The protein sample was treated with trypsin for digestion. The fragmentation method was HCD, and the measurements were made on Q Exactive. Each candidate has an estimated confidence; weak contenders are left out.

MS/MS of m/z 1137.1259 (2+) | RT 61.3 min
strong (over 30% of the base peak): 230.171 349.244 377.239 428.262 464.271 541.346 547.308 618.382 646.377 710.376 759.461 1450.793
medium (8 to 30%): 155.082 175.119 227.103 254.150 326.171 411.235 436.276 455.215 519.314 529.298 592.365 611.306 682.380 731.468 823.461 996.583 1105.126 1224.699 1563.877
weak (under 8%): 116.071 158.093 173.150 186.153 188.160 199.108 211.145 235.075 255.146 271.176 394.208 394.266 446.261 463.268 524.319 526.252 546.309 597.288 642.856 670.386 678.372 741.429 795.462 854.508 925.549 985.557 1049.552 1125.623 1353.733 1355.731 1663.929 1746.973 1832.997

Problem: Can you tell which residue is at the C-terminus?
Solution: Arginine [R].

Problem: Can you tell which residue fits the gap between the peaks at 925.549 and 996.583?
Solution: The two peaks differ by 71.034; this matches alanine (A), residue mass 71.037.

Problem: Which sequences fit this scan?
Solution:
#1 [TMT6plex]-FSM[Oxidation]VLPEVEAALAEIPGVR (prob. 0.99)

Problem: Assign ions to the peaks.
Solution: int(PG) = 155.082; y1-NH3 = 158.093; y1 = 175.119; int(PE-CO) = 199.108; int(LP) = 211.145; int(PE) = 227.103; cleaved tag = 230.171; int(SM[Oxidation]) = 235.075; int(PGV) = 254.150; int(PEV) = 326.171; a1 = 349.244; b1 = 377.239; y4-NH3 = 411.235; y4 = 428.262; a2 = 436.276; b2-H2O = 446.261; int(PEVE) = 455.215; b2 = 464.271; y5-NH3 = 524.319; int(PEVEA) = 526.252; y5 = 541.346; b3-CH4SO = 547.308; int(PEVEAA) = 597.288; b3 = 611.306; b4-CH4SO = 646.377; y6 = 670.386; a4 = 682.380; b4 = 710.376; y7 = 741.429; b5-CH4SO = 759.461; a5 = 795.462; b5 = 823.461; y8 = 854.508; y9 = 925.549; b7-CH4SO = 985.557; y10 = 996.583; b7 = 1049.552; prec-CH4SO^2+ = 1105.126; y11 = 1125.623; y12 = 1224.699; y13 = 1353.733; y14 = 1450.793; y15 = 1563.877

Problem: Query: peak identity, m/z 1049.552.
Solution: m/z 1049.552 = b7; the first 7 residues (FSMVLPE), charge 1+.

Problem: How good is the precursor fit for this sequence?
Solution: We calculate m/z 1137.1243, so the error is +1.4 ppm.

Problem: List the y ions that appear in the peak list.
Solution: y1, y4, y5, y6, y7, y8, y9, y10, y11, y12, y13, y14 and y15.

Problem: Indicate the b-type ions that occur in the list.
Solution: b1, b2, b3, b4, b5 and b7.